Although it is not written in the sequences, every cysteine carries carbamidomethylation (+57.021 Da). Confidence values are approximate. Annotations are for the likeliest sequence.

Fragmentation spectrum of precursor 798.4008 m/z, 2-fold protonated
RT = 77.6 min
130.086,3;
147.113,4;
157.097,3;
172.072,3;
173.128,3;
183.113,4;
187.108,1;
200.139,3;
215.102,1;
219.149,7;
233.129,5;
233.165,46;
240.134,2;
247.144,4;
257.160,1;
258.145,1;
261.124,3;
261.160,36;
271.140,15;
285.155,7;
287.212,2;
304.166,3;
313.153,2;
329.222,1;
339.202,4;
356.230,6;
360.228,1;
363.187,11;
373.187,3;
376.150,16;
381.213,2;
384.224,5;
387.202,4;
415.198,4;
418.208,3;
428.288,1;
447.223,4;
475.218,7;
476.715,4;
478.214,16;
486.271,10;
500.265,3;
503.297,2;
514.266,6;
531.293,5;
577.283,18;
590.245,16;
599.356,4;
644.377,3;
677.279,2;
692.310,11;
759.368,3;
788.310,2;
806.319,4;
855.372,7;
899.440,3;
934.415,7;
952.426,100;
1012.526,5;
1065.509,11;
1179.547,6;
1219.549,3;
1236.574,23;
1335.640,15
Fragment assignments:
y1 +K: 147.113
y3 +SE: 363.187
y4 +D: 478.214
y5 +V: 577.283
y6 +D: 692.310
y7 +Y: 855.372
y8 +P: 952.426
y8++: 476.715
y9 +L: 1065.509
y10 +N: 1179.547
y11 +G: 1236.574
y12 +V: 1335.640
b2 +IF: 261.160
b3 +V: 360.228
b5 +GN: 531.293
b6 +L: 644.377
y1-NH3: 130.086
y2-H2O: 258.145
y8-H2O: 934.415
y11-NH3: 1219.549
b5-NH3: 514.266
a2: 233.165
a5: 503.297
int. VG: 157.097
int. GN: 172.072
int. DV-CO: 187.108
int. DV: 215.102
int. FV-CO: 219.149
int. PY-CO: 233.129
int. FV: 247.144
int. PY: 261.124
int. VGN: 271.140
int. GNL: 285.155
int. FVG: 304.166
int. PYD: 376.150
int. VGNL: 384.224
int. FVGN: 418.208
int. PYDV: 475.218
int. PYDVD: 590.245
int. PYDVDS: 677.279
Sequence: IFVGNLPYDVDSEK, very strong, 99%
Modified residues: none; Elemental formula: C73H110N16O24; Explained intensity: 84%; Cleavages seen: 11 of 13; Protein match: RRM domain-containing protein (KK1_031795, A0A151RVR3); Residues: 112-125; Taxon: Cajanus cajan

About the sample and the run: The sample is from Cajanus cajan. Sample details: material: leaf. The protease used was trypsin. Acquisition instrument: Q Exactive HF.